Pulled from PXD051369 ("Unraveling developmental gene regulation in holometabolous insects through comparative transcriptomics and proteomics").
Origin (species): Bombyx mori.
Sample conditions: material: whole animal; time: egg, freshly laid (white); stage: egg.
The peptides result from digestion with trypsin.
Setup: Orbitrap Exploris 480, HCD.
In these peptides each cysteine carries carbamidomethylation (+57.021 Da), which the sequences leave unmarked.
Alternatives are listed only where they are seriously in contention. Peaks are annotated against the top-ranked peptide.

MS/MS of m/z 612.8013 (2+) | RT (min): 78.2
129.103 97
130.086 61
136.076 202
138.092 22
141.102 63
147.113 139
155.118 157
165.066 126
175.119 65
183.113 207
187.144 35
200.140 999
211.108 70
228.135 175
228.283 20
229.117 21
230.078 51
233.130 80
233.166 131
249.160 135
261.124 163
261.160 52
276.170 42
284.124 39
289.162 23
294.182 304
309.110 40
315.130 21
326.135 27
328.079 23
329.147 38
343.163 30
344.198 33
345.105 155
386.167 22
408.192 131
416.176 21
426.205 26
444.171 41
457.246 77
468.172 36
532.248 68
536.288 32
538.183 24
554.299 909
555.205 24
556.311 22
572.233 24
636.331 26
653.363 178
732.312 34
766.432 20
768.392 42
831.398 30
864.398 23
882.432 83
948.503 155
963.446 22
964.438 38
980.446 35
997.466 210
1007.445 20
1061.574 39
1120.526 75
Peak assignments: 147.11 = y1 +K | 294.18 = y2 +F | 457.25 = y3 +Y | 554.30 = y4 +P | 653.36 = y5 +V | 768.39 = y6 +D | 882.43 = y7 +N | 997.47 = y8 +D | 228.14 = b2 +NL | 343.16 = b3 +D | 572.23 = b5 +ND | 129.10 = y1-H2O | 130.09 = y1-NH3 | 276.17 = y2-H2O | 536.29 = y4-H2O | 980.45 = y8-NH3 | 211.11 = b2-NH3 | 326.14 = b3-NH3 | 555.21 = b5-NH3 | 200.14 = a2 | 229.12 = internal LD | 230.08 = internal DN | 233.13 = internal PY-CO | 261.12 = internal PY | 329.15 = internal NDV | 345.11 = internal DND | 408.19 = internal PYF | 444.17 = internal DNDV | 136.08 = immonium Y
Interpretation: NLDNDVPYFK, probability 0.99
Modifications: none
Elemental formula: C56H81N13O18
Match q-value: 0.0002
Observed mass: 1223.588 Da
Residues the ladder does not order: N1-L2